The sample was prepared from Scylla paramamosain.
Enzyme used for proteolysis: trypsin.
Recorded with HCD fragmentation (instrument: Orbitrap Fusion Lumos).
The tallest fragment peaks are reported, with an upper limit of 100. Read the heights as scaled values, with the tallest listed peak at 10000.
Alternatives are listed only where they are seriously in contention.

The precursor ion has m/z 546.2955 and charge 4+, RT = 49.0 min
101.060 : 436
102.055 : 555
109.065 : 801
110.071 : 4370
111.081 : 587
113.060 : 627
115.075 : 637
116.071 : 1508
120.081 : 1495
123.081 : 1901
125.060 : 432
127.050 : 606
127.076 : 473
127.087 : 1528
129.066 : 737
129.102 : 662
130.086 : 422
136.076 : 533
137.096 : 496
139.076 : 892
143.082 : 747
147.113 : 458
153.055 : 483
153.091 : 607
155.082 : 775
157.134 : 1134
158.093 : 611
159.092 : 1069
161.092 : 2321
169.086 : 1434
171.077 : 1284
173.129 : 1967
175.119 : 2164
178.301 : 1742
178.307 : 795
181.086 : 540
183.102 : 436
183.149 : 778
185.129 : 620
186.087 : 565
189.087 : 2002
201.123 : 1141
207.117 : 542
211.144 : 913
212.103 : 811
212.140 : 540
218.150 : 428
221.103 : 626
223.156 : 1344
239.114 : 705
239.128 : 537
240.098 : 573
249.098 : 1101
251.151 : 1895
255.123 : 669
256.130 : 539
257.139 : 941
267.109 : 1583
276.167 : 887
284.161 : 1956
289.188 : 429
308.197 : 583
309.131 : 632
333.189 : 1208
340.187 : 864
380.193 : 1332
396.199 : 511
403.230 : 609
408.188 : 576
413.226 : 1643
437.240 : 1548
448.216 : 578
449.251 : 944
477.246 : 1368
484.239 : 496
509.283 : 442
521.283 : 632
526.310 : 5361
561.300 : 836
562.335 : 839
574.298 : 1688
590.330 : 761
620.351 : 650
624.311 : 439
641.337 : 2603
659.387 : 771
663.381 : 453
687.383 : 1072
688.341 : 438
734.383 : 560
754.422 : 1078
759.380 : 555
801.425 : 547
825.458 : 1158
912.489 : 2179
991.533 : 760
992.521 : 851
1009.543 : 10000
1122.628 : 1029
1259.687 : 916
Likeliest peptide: TSLAGGPPLEHLPSALDLHTR
Match confidence: 0.99
Mods: none
Molecular formula: C96H156N28O30
Monoisotopic mass: 2181.1542 Da
Mass error: -0.6 ppm
Explained intensity: 67%
Bond coverage: 12 of 20
Protein match: Chitin-binding type-4 domain-containing protein (O3P69_002488, A0AAW0UNA1)
Organism: Scylla paramamosain
Observed mass: 2181.153 Da
Residues whose order the peaks leave open: T1-S2, L3-E10
Interpreted peaks: y1 +R at 175.119, y2 +T at 276.167, y3 +H at 413.226, y3^2 at 207.117, y4 +L at 526.310, y5 +D at 641.337, y6 +L at 754.422, y7 +A at 825.458, y8 +S at 912.489, y9 +P at 1009.543, y10 +L at 1122.628, y11 +H at 1259.687, b2 +TS at 189.087, y1-17 at 158.093, y3-17 at 396.199, y4-17 at 509.283, y5-17 at 624.311, y9-18 at 991.533, y9-17 at 992.521, b2-18 at 171.077, b3-18 at 284.161, a2 at 161.092, int. GP-28 at 127.087, int. AG at 129.066, int. GP at 155.082, int. LA-28 at 157.134, int. SL-28 at 173.129, int. PL-28 at 183.149, int. LA at 185.129, int. AGG at 186.087, int. SL at 201.123, int. PL at 211.144, int. GGP at 212.103, int. HT-18 at 221.103, int. HL-28 at 223.156, int. HT at 239.114, int. EH-18 at 249.098, int. HL at 251.151, int. PSA at 256.130, int. EH at 267.109, int. PPL at 308.197, int. PLE at 340.187, int. LEH at 380.193, int. PPLE at 437.240, int. PLEH at 477.246, int. PSALD at 484.239, int. PPLEH at 574.298, int. PLEHL at 590.330, int. PPLEHL at 687.383, immonium E at 102.055, immonium H at 110.071